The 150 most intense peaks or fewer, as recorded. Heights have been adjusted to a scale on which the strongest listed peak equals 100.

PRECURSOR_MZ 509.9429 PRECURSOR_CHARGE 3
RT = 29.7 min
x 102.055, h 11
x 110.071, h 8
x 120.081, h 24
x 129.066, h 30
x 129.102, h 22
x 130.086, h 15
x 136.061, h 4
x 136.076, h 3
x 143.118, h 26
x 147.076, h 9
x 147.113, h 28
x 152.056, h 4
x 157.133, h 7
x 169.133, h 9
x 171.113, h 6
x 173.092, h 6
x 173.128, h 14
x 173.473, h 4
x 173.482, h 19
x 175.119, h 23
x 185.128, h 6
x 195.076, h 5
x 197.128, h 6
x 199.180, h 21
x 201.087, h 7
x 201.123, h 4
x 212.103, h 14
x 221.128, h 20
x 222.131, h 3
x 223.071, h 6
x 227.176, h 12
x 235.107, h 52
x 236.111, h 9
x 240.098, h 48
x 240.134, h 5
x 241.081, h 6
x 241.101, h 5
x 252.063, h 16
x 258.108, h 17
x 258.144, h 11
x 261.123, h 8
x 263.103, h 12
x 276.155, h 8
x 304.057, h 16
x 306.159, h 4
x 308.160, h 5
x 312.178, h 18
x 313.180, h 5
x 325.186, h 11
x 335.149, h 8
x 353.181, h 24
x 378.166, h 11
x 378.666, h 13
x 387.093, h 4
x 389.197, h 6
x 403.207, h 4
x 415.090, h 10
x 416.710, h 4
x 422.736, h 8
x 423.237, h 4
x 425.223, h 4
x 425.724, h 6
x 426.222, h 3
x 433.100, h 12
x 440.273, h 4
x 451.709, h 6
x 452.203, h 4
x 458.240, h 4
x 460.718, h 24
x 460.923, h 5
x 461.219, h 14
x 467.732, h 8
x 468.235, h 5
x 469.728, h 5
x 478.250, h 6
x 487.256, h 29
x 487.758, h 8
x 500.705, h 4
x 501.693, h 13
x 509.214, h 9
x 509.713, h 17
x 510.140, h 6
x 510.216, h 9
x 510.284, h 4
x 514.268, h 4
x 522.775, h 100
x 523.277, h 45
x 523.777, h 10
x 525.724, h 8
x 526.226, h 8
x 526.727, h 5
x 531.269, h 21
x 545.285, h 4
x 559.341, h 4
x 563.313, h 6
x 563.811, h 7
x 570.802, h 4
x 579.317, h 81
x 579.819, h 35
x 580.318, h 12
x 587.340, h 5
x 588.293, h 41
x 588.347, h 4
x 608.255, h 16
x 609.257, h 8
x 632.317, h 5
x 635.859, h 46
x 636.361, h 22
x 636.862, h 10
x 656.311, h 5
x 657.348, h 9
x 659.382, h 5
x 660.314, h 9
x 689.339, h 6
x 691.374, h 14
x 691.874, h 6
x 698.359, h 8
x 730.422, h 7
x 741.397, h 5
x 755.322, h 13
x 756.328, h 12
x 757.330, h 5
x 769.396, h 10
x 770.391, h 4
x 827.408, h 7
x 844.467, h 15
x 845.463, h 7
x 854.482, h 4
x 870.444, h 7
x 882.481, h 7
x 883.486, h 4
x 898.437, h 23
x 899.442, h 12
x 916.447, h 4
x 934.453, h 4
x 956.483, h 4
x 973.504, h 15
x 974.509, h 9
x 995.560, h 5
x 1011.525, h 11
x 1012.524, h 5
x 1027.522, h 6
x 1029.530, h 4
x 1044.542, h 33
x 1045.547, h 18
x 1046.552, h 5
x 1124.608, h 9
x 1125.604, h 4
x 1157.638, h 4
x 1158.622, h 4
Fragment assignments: 147.113: y1 +K | 276.155: y2 +E | 659.382: y5 +RNL | 730.422: y6 +A | 844.467: y7 +N | 422.736: y7^2+ | 973.504: y8 +E | 487.256: y8^2+ | 1044.542: y9 +A | 522.775: y9^2+ | 579.317: y10^2+ +L | 635.859: y11^2+ +L | 258.108: b2 +EQ | 129.102: y1-H2O | 130.086: y1-NH3 | 258.144: y2-H2O | 956.483: y8-NH3 | 478.250: y8-H2O^2+ | 1027.522: y9-NH3 | 570.802: y10-NH3^2+ | 691.374: y12-NH3^2+ | 240.098: b2-H2O | 241.081: b2-NH3 | 353.181: b3-H2O | 102.055: a1 | 241.101: b2-H2O 13C | 423.237: y7^2+ 13C | 487.758: y8^2+ 13C | 523.277: y9^2+ 13C | 523.777: y9^2+ 13C2 | 579.819: y10^2+ 13C | 580.318: y10^2+ 13C2 | 636.361: y11^2+ 13C | 636.862: y11^2+ 13C2 | 691.874: y12-NH3^2+ 13C | 845.463: y7 13C | 974.509: y8 13C | 1045.547: y9 13C | 1046.552: y9 13C2
Call: EQLLAENARNLEK
Conf.: 0.99
Calculated mass: 1526.8053 Da | Error: +1.0 ppm | Backbone bonds with an ion: 9 of 12 | Residues whose order the peaks leave open: E1-Q2, R9-L11

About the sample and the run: Species of origin: Alicyclobacillus acidoterrestris. Peptides were generated by digestion with trypsin. The instrument in this experiment was Q Exactive HF; ions were fragmented by HCD.